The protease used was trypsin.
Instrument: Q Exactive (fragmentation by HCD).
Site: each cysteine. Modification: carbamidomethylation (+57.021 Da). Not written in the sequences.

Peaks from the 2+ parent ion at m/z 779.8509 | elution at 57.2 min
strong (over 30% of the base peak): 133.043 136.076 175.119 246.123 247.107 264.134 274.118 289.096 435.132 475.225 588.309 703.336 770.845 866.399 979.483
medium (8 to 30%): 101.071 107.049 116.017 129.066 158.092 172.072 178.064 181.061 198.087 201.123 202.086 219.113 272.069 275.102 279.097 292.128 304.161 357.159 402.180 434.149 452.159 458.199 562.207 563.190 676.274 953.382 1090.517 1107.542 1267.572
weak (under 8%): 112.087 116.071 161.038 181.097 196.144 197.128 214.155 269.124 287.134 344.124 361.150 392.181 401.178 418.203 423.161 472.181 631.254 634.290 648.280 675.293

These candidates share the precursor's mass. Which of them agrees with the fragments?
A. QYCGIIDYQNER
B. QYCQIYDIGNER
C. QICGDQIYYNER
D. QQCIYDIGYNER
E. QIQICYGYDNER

Answer: B, QYCQIYDIGNER.

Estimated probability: 99%
Labelled peaks: {"y1": 175.119, "y2": 304.161, "y3": 418.203, "y4": 475.225, "y5": 588.309, "y6": 703.336, "y7": 866.399, "y8": 979.483, "y9": 1107.542, "y10": 1267.572, "y10 2+": 634.290, "b2": 292.128, "b3": 452.159, "y1-NH3": 158.092, "y2-NH3": 287.134, "y3-NH3": 401.178, "y4-NH3": 458.199, "y9-NH3": 1090.517, "b2-H2O": 274.118, "b2-NH3": 275.102, "b3-H2O": 434.149, "b3-NH3": 435.132, "b4-H2O": 562.207, "b4-NH3": 563.190, "b5-H2O": 675.293, "b5-NH3": 676.274, "b7-H2O": 953.382, "a1": 101.071, "a2": 264.134, "precursor-H2O 2+": 770.845, "internal GN": 172.072, "internal YD": 279.097, "internal CQ": 289.096, "internal IYD": 392.181, "internal CQI": 402.180, "imm(R-NH3)": 112.087, "imm(C(cam))": 133.043, "imm(Y)": 136.076}